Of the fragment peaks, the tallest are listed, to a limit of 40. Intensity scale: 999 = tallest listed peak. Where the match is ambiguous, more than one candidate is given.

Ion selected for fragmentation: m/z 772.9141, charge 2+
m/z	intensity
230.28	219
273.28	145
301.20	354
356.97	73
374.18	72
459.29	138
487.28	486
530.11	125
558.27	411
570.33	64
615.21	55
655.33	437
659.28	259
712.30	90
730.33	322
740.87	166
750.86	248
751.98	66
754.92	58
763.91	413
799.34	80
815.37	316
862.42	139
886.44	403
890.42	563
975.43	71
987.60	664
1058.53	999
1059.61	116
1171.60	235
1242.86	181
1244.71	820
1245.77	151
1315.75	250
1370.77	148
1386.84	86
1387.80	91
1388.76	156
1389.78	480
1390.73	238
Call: [TMT6plex]-AWATAC[Carbamidomethyl]PALAQR (secure)
Molecular formula: C65[13C]4H110N19[15N]O18S
Theoretical neutral mass: 1543.8132 Da
Precursor mass error: +0.3 ppm
Matched intensity: 75%
Backbone bonds with an ion: 8 of 11
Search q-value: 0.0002
Species: Paratrimastix pyriformis
Assigned peaks:
273.28 → a1
301.20 → b1
374.18 → y3
459.29 → a2
487.28 → y4 or b2
530.11 → y10++
558.27 → b3 or y5
655.33 → y6
659.28 → b4
712.30 → b5-H2O
730.33 → b5
763.91 → precursor-H2O++
815.37 → y7
862.42 → a6
886.44 → y8
890.42 → b6
987.60 → y9
1058.53 → y10
1059.61 → y10 isotope
1171.60 → b9
1244.71 → y11
1245.77 → y11 isotope
1370.77 → b11

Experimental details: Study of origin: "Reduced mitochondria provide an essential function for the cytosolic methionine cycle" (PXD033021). Taxonomy: Paratrimastix pyriformis. Sample details: material: cells; tmt channels: differential centrifugation subcellular fractions (LOPIT). The peptides come from proteins digested with trypsin. Fragment spectra were generated by CID and measured on Orbitrap Fusion. Low-resolution MS/MS; allow 0.5 m/z on fragment masses.